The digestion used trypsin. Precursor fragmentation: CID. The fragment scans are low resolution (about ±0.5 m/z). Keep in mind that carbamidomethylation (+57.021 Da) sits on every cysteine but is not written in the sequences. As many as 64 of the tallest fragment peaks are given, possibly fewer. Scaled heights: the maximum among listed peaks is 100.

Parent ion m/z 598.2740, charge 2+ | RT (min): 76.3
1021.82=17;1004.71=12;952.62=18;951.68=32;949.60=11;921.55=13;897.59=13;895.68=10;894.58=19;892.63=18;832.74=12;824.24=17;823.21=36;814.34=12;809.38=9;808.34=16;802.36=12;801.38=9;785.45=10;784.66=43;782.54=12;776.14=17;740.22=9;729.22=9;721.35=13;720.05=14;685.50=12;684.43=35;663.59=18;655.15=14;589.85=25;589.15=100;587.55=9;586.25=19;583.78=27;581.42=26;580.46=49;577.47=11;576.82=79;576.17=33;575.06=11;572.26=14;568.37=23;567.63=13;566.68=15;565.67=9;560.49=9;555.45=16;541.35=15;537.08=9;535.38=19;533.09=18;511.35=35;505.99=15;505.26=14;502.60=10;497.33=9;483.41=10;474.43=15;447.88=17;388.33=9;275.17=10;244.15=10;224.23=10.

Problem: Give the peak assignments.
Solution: precursor-H2O^2 (589.15) | y8^2 (511.35) | y4 (535.38) | y5 (663.59) | y7 (892.63) | b4 (533.09) | b6 (808.34) | b7 (921.55) | y2 (275.17) | b6+i (809.38) | y3 (388.33)

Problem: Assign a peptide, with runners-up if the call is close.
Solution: [+43.0058]-MENDQFLQK (prob. 90%)